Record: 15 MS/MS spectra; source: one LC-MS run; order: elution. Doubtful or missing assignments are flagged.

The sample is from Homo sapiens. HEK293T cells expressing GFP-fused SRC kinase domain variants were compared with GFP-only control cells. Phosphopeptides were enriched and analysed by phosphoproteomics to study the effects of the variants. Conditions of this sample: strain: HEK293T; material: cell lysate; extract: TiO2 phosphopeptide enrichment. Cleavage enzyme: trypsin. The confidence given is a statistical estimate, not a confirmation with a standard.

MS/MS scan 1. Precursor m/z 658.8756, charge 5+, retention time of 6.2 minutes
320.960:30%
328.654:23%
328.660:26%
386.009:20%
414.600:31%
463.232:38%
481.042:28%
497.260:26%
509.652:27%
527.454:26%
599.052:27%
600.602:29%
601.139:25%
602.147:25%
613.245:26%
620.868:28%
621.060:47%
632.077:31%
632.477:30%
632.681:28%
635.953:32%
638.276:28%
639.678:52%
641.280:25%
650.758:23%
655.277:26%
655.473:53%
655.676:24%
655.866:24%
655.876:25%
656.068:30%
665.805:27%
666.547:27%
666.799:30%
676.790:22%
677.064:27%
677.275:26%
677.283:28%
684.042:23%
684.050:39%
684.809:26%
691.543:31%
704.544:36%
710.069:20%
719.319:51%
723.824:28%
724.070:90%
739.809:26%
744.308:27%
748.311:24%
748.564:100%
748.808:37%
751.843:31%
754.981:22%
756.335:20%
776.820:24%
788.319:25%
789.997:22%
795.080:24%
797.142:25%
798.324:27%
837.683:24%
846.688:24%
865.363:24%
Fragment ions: 328.660 [y8^2], 641.280 [y16^2], 684.809 [y17^2], 655.277 [p-H2O^5], 655.473 [p-NH3^5], 655.676 [p-NH3^5+i], 655.876 [p-NH3^5+2i]
Call: DGQGT(+79.97)AGGHGSGGGQRPGGGHGSGGGQGPGDGHGSGGGK (prob. 30%) or DGQGTAGGHGS(+79.97)GGGQRPGGGHGSGGGQGPGDGHGSGGGK (prob. 25%) or DGQGTAGGHGSGGGQRPGGGHGS(+79.97)GGGQGPGDGHGSGGGK (prob. 5%)

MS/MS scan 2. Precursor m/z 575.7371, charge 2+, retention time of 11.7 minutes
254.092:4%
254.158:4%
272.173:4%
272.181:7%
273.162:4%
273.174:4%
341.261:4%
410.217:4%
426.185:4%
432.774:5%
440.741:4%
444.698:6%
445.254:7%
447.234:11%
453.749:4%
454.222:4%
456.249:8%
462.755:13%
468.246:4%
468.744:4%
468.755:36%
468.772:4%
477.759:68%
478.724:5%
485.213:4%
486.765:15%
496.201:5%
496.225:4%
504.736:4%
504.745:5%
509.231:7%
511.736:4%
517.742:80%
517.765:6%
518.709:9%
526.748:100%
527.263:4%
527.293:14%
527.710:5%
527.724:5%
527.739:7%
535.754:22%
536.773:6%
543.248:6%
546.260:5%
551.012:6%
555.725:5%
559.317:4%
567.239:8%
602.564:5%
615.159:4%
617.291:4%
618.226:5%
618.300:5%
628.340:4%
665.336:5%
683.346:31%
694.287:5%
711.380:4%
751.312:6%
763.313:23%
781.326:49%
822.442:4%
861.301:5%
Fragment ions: 272.173 [y2], 628.340 [y6-H3PO4], 527.293 [b5-H3PO4], 694.287 [b6-H2O], 781.326 [b7-H3PO4], 861.301 [b7-H2O], 526.748 [p-H3PO4^2]
Call: RS(+79.97)TSLSS(+79.97)PR (prob. 50%) or RST(+79.97)SLSS(+79.97)PR (prob. 20%) or RS(+79.97)TSLS(+79.97)SPR (prob. 10%)

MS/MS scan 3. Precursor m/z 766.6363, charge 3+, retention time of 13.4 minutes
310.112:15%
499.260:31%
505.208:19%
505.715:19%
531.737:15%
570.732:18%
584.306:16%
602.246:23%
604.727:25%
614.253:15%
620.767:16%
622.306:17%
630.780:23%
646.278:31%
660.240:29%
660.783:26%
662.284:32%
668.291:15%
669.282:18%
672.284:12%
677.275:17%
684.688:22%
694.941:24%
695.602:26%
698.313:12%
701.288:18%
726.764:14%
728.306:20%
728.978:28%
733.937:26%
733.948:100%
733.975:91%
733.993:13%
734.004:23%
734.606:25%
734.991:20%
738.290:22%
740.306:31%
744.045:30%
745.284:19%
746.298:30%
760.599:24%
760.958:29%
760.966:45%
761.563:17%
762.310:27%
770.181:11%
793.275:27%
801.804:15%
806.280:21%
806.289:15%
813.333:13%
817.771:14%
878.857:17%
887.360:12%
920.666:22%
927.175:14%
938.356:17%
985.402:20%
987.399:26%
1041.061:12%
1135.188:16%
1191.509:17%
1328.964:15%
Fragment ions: 499.260 [y5], 531.737 [y10^2], 1191.509 [y11], 806.280 [b14^2], 505.208 [b10-H3PO4^2], 660.240 [b12-H2O^2], 677.275 [b13-H3PO4^2], 733.975 [p-H3PO4^3], 760.958 [p-NH3^3], 505.715 [b10-H3PO4^2+i]
Call: S(+79.97)GAAHLC(+57.02)DSQETNC(+57.02)STAGHSK (prob. 65%) or SGAAHLC(+57.02)DS(+79.97)QETNC(+57.02)STAGHSK (prob. 20%)
Protein match: Ubiquitin carboxyl-terminal hydrolase 36 (USP36, Q9P275)
Taxon: Homo sapiens

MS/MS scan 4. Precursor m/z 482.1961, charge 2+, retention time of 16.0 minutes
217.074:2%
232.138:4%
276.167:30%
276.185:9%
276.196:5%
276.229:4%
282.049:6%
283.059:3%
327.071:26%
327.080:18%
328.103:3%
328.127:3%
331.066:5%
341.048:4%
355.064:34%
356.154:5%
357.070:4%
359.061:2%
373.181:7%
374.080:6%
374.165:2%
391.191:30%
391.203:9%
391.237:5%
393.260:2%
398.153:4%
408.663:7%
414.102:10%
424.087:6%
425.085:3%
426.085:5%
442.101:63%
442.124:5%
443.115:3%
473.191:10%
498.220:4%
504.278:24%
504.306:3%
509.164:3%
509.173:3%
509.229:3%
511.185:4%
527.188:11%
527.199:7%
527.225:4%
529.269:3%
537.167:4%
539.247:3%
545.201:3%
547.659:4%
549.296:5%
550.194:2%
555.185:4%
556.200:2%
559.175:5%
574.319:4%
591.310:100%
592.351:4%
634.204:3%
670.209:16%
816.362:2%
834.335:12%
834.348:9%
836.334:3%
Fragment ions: 276.167 [y2], 391.191 [y3], 504.278 [y4], 591.310 [y5], 834.335 [y6], 373.181 [y3-H2O], 374.165 [y3-NH3], 442.101 [b3-H2O], 555.185 [b4-H2O], 670.209 [b5-H2O], 473.191 [p-H2O^2], 331.066 [int. Y(+79.97)S]
Call: EY(+79.97)SLDTR (prob. 99%)
Calculated monoisotopic mass: 962.3746 Da
Matched intensity: 51%
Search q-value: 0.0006
Protein match: Superkiller complex protein 8 (SKIC8, Q9GZS3)
Taxon: Homo sapiens

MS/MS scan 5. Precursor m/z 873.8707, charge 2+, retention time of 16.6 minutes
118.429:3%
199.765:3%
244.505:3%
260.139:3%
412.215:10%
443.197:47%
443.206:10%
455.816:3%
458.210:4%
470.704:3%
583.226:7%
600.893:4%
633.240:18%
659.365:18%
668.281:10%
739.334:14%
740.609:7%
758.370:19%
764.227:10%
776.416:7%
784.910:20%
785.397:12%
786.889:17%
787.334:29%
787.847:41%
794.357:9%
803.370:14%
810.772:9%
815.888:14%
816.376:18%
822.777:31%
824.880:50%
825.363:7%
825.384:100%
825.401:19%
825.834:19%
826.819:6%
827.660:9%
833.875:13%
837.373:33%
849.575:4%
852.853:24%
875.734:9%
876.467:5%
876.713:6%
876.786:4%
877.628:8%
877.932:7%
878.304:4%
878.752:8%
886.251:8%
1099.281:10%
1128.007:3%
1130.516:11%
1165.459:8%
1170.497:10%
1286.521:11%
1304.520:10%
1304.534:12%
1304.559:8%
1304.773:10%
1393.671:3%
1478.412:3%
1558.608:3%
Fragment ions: 659.365 [y6], 1304.534 [y11], 443.197 [b4], 1286.521 [y11-H2O], 824.880 [p-H3PO4^2]
Call: RGNDPLTS(+79.97)S(+79.97)PGRSSR (prob. 25%) or RGNDPLTSS(+79.97)PGRS(+79.97)SR (prob. 10%) or RGNDPLT(+79.97)SS(+79.97)PGRSSR (prob. 5%) or RGNDPLTSS(+79.97)PGRSS(+79.97)R (prob. 5%)

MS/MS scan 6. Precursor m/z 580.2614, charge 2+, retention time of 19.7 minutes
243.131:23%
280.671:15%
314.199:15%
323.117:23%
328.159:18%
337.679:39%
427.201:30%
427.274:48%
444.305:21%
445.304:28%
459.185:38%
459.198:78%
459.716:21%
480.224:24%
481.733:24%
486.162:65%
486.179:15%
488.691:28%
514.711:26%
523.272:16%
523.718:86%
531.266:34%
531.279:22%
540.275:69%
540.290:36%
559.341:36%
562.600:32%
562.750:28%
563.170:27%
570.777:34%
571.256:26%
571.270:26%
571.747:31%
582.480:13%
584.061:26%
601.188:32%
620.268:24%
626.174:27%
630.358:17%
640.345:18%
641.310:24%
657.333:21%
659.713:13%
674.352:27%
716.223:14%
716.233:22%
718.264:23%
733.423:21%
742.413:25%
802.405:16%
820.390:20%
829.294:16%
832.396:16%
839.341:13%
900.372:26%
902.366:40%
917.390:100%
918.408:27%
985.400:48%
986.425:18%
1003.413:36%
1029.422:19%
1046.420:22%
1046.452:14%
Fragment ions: 444.305 [y3], 559.341 [y4], 674.352 [y5], 337.679 [y5^2], 917.390 [y6], 459.198 [y6^2], 1046.420 [y7], 523.718 [y7^2], 243.131 [b2], 486.162 [b3], 601.188 [b4], 716.223 [b5], 829.294 [b6], 985.400 [b7], 314.199 [y2-NH3], 427.274 [y3-NH3], 657.333 [y5-NH3], 900.372 [y6-NH3], 1029.422 [y7-NH3], 514.711 [y7-H2O^2], 531.279 [p-H3PO4^2], 571.256 [p-H2O^2], 571.747 [p-NH3^2]
Call: LEY(+79.97)DDLRR (prob. 99%)
Calculated monoisotopic mass: 1158.5071 Da
Matched intensity: 45%
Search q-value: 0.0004
Protein match: Desmoplakin (DSP, P15924)
Taxon: Homo sapiens

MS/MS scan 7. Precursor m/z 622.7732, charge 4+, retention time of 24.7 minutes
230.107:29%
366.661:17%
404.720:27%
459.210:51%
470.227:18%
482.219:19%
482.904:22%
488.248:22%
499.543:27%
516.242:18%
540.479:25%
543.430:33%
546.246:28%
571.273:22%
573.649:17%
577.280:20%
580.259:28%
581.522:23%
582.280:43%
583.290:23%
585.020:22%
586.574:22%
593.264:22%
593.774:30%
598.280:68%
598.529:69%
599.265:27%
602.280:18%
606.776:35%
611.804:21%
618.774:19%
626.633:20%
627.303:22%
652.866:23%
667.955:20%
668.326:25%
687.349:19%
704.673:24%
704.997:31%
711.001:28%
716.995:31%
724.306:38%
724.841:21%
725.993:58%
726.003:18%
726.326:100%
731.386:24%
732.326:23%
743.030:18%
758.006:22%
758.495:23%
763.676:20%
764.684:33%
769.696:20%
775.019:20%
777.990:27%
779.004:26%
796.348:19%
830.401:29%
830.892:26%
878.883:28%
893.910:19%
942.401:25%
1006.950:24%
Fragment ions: 459.210 [y3], 230.107 [y3^2], 546.246 [y4], 732.326 [y5], 366.661 [y5^2], 488.248 [y12^3], 583.290 [y14^3], 796.348 [y19^3], 724.306 [b12^2], 878.883 [b15^2], 668.326 [y5-CH4SO], 598.280 [p-H3PO4^4], 606.776 [p-CH4SO^4], 598.529 [p-H3PO4^4+i]
Call: TLDS(+79.97)DEERPRPAPPDWSHM(+15.99)R (prob. 60%) or T(+79.97)LDSDEERPRPAPPDWSHM(+15.99)R (prob. 30%)
Protein match: HIRA-interacting protein 3 (HIRIP3, Q9BW71)
Taxon: Homo sapiens

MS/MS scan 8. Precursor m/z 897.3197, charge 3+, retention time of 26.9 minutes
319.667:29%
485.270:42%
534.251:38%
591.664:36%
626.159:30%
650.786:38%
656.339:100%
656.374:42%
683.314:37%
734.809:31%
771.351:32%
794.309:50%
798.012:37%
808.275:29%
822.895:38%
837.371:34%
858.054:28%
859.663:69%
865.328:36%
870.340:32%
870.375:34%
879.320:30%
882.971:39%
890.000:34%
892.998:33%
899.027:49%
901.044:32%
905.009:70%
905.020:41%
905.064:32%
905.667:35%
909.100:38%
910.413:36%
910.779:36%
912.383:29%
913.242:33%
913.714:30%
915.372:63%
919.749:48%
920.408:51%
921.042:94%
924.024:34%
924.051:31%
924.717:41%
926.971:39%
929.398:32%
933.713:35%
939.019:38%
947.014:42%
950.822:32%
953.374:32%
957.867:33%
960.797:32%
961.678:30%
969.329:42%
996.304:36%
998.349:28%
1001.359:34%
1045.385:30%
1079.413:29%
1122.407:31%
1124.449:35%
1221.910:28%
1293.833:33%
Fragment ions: 656.339 [y6], 771.351 [y7], 319.667 [y6-H2O^2], 1122.407 [y21-H3PO4^2]
Call: NYAGEEEEEGSGS(+79.97)S(+79.97)EGFDPPATDR (prob. 15%) or NY(+79.97)AGEEEEEGSGSS(+79.97)EGFDPPATDR (prob. 15%) or NYAGEEEEEGS(+79.97)GSS(+79.97)EGFDPPATDR (prob. 15%) or NY(+79.97)AGEEEEEGSGS(+79.97)SEGFDPPATDR (prob. 5%)

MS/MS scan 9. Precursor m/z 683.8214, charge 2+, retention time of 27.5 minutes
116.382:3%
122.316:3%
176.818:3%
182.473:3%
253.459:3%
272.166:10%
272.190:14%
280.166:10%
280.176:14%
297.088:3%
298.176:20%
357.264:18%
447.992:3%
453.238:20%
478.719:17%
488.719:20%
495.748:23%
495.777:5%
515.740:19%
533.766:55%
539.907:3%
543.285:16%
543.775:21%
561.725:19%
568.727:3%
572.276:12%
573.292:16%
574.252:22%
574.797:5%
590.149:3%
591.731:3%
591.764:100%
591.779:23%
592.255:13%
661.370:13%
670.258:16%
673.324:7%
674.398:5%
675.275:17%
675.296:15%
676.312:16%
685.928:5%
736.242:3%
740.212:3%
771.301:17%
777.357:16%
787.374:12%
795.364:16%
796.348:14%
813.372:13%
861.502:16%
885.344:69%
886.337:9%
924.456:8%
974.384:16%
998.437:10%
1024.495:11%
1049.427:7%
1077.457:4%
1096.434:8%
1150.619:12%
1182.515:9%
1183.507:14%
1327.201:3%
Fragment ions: 670.258 [y6], 771.301 [y7], 885.344 [y8], 998.437 [y9], 1182.515 [y11], 591.764 [y11^2], 572.276 [y6-H3PO4], 673.324 [y7-H3PO4], 787.374 [y8-H3PO4], 1077.457 [b11-H2O], 280.166 [int. LPS-H2O], 298.176 [int. LPS]
Call: ALPSLNTGSSS(+79.97)PR (prob. 65%) or ALPSLNTGSS(+79.97)SPR (prob. 15%) or ALPSLNTGS(+79.97)SSPR (prob. 10%)
Protein match: TRAF-type zinc finger domain-containing protein 1 (TRAFD1, O14545)
Taxon: Homo sapiens

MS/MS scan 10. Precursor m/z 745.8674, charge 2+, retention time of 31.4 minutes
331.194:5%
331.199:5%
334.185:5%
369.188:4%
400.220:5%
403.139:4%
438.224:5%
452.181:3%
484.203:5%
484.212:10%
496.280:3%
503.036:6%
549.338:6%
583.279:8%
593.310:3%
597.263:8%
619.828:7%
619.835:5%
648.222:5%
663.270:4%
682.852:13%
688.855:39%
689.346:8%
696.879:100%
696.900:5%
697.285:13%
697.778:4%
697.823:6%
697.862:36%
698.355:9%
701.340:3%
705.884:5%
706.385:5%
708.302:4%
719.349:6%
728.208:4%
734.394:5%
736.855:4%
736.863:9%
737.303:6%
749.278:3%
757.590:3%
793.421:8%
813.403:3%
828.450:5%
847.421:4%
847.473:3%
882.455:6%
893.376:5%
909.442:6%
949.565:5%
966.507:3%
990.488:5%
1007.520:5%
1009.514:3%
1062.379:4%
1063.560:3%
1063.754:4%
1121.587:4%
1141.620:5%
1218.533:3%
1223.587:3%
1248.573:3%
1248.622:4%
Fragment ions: 331.199 [y3], 1007.520 [y9], 369.188 [b3], 484.212 [b4], 583.279 [b5], 793.421 [b7], 400.220 [y4-H3PO4], 990.488 [y9-NH3], 696.879 [p-H3PO4^2], 736.863 [p-H2O^2]
Call: RPDDVPLSLS(+79.97)PSK (prob. 55%) or RPDDVPLS(+79.97)LSPSK (prob. 40%)
Protein match: Leucine-rich repeat and WD repeat-containing protein 1 (LRWD1, Q9UFC0)
Taxon: Homo sapiens

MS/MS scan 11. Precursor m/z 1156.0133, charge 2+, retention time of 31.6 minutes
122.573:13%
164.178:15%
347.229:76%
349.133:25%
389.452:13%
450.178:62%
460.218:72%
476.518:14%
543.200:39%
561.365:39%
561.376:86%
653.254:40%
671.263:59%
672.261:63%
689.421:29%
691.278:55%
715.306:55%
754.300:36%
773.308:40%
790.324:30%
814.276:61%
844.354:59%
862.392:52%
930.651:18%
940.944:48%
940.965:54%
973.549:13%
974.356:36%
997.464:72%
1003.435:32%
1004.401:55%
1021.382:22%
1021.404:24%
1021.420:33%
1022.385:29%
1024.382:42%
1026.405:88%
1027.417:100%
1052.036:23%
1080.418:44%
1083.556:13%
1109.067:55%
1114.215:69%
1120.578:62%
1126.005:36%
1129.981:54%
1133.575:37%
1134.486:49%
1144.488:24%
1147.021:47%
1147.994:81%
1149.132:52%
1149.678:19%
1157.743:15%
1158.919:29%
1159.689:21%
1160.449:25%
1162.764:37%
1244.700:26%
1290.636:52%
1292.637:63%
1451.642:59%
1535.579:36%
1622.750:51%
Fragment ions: 347.229 [y3], 561.365 [y5], 689.421 [y6], 1290.636 [y11], 1622.750 [y14], 997.464 [y17^2], 790.324 [b7], 1021.382 [b9], 1535.579 [b13], 543.200 [b5-H2O], 671.263 [b6-H2O], 773.308 [b7-NH3], 1147.021 [p-H2O^2]
Call: TSEDQQTAC(+57.02)GTIY(+79.97)SQTLSIK (prob. 65%) or TSEDQQTAC(+57.02)GTIYS(+79.97)QTLSIK (prob. 20%)
Protein match: Mitotic checkpoint serine/threonine-protein kinase BUB1 beta (BUB1B, O60566)
Taxon: Homo sapiens

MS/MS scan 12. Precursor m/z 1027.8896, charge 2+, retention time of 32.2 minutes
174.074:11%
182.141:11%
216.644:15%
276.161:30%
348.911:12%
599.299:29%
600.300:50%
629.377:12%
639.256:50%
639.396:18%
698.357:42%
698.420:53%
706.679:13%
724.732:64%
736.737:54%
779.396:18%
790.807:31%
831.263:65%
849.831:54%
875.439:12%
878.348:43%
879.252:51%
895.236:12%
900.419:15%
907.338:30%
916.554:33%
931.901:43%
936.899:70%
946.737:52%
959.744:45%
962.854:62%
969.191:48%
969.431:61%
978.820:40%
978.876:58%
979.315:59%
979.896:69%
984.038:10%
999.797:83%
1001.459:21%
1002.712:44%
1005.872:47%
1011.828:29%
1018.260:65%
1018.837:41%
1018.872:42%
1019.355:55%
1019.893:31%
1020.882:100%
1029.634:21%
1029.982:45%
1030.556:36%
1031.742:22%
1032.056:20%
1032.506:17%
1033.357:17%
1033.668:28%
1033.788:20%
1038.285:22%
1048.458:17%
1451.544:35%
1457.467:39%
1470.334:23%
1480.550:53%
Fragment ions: 276.161 [y2], 599.299 [y5], 698.357 [y6], 879.252 [b6], 1018.872 [p-H2O^2], 1019.355 [p-NH3^2]
Call: NQDY(+79.97)YDMESMVHADTR (prob. 45%) or NQDYY(+79.97)DMESMVHADTR (prob. 45%)
Protein match: Isoform 5 of Zinc finger CCCH domain-containing protein 14 (ZC3H14, Q6PJT7-5)
Taxon: Homo sapiens

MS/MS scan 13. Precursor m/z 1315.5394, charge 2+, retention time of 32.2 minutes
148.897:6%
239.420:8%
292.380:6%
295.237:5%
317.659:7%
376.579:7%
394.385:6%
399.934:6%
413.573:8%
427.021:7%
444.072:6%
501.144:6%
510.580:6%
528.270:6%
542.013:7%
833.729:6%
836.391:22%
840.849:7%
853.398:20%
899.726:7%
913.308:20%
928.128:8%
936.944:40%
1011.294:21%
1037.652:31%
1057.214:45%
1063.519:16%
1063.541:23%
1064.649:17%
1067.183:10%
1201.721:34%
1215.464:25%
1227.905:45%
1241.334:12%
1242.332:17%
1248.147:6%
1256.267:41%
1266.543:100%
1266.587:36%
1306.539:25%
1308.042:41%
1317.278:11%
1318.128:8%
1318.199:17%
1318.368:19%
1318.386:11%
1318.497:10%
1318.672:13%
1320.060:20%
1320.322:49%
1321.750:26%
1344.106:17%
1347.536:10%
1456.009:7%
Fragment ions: 853.398 [y7], 1063.541 [y9], 1011.294 [b8], 1241.334 [b10], 936.944 [y17-H3PO4^2], 913.308 [b8-H3PO4], 1266.543 [p-H3PO4^2], 1306.539 [p-H2O^2], 1242.332 [b10+i]
Call: S(+79.97)YQNSPSS(+79.97)DDGIRPLPEYSTEK (prob. 35%) or S(+79.97)YQNSPS(+79.97)SDDGIRPLPEYSTEK (prob. 10%)

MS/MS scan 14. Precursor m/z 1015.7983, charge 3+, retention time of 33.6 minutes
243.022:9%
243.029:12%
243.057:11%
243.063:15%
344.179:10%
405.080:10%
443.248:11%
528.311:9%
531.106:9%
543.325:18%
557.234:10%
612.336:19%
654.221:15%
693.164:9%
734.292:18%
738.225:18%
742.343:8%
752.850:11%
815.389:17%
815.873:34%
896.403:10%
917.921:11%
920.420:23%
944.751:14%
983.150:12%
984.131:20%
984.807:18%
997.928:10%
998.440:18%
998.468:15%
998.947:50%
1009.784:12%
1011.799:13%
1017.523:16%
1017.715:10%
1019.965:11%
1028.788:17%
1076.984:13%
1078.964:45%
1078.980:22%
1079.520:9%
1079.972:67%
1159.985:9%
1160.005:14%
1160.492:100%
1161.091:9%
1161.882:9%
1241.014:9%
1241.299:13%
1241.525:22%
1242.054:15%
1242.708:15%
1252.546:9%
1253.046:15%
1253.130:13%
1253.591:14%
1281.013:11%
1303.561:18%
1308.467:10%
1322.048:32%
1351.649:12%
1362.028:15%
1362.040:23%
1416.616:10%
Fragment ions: 1160.492 [y21^2], 1252.546 [y23^2], 344.179 [b3], 443.248 [b4], 752.850 [y13-H3PO4^2], 983.150 [p-H3PO4^3], 1009.784 [p-H2O^3], 1253.046 [y23^2+i]
Call: TLEVVSPSQSVTGSAGHTPYYQS(+79.97)PTDEK (prob. 20%) or TLEVVSPSQSVTGSAGHTPYY(+79.97)QSPTDEK (prob. 15%) or TLEVVSPSQSVTGSAGHTPY(+79.97)YQSPTDEK (prob. 15%)

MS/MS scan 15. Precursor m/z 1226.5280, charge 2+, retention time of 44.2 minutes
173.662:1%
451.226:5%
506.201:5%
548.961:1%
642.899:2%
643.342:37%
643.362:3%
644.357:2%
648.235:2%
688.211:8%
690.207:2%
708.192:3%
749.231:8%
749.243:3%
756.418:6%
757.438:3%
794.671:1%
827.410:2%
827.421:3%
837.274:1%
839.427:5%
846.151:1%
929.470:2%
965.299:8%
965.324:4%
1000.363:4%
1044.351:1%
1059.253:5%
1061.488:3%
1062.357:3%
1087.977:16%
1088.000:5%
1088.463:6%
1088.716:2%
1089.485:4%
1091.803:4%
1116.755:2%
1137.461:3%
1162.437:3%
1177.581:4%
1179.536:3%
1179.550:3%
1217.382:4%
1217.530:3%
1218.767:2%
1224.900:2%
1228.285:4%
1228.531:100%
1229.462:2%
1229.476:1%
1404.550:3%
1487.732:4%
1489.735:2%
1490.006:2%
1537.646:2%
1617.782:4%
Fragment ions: 643.342 [y5], 756.418 [y6], 1487.732 [y12], 1087.977 [y17^2], 506.201 [b4], 749.231 [b5], 965.299 [b7], 1062.357 [b8], 1044.351 [b8-H2O], 1217.530 [p-H2O^2]
Call: YNPMY(+79.97)SEPVDQEYLPEELR (prob. 90%)
Calculated monoisotopic mass: 2451.0342 Da
Matched intensity: 28%
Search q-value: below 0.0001
Protein match: ATPase WRNIP1 (WRNIP1, Q96S55)
Taxon: Homo sapiens